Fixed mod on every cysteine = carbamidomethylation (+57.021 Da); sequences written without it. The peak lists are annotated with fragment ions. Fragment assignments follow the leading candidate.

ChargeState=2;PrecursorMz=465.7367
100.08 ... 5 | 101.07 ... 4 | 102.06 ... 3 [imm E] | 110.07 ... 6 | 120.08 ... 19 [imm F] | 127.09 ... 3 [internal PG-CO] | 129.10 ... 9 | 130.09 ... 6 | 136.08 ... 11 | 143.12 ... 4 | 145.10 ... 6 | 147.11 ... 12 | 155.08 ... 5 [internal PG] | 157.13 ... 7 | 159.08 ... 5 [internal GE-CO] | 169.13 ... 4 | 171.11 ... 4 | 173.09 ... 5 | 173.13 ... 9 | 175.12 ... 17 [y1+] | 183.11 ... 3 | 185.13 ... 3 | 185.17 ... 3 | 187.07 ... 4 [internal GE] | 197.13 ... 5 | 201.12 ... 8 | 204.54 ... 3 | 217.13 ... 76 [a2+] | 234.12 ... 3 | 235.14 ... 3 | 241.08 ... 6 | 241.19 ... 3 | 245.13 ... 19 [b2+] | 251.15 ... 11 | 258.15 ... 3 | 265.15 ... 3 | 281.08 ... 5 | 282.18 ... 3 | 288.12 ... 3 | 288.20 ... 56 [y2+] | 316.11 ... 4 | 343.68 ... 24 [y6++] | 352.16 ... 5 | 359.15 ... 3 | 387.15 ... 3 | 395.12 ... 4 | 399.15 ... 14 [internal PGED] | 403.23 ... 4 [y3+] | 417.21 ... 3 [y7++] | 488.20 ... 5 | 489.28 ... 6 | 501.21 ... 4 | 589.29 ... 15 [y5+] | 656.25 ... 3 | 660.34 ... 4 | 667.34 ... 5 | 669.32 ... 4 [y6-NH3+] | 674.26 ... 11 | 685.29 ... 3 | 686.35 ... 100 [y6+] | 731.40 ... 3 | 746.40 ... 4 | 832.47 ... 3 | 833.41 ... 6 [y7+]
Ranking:
  PFPGEDIR - 0.99
Elemental formula: C42H63N11O13
Precursor error: -2.0 ppm
Explained intensity: 62%
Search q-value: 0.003
From protein: NAD-dependent protein deacetylase sirtuin-3, mitochondrial (SIRT3, Q9NTG7)
Neutral mass: 929.459 Da
Order not fixed by the main ion series: G4-E5

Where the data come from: The analysed material came from Homo sapiens. Experimental condition: run type: pooled QC; method: Q Exactive HF-X, label-free data-dependent acquisition, unfractionated. Proteins were subjected to digestion with trypsin. Precursor fragmentation: HCD.